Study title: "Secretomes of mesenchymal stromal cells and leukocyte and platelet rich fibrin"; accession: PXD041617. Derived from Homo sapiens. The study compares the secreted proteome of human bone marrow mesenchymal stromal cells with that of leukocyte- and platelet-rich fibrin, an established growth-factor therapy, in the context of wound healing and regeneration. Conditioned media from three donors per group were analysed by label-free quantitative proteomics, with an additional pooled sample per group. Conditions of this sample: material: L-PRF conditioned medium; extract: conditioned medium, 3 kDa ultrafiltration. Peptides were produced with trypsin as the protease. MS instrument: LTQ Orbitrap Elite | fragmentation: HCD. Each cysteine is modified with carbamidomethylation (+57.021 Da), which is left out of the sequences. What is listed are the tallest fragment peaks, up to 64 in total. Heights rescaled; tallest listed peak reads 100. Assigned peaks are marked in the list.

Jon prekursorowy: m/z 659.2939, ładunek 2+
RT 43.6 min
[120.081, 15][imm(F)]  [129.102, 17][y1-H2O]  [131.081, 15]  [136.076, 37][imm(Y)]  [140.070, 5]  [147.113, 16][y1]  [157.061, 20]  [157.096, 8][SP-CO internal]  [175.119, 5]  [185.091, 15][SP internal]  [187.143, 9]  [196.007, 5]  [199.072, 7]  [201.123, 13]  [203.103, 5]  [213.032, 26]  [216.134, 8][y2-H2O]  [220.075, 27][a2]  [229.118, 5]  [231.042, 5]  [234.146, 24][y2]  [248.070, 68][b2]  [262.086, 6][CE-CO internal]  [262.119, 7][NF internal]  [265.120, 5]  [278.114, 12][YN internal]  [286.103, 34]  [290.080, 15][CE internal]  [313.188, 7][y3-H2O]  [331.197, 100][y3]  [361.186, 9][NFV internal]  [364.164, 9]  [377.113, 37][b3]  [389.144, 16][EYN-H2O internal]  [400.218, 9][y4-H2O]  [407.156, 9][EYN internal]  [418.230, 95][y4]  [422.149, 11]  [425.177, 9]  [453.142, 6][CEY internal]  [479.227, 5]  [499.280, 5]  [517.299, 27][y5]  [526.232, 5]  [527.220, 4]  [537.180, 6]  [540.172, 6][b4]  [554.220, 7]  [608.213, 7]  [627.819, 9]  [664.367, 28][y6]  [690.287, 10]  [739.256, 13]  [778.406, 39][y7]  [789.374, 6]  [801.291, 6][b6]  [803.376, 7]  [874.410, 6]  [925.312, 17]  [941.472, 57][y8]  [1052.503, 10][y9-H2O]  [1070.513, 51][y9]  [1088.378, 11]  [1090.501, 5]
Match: SCEYNFVSPSK
How sure: 99%
Theoretical neutral mass: 1316.5707 Da; Mass error: +1.9 ppm; Intensity explained: 72%; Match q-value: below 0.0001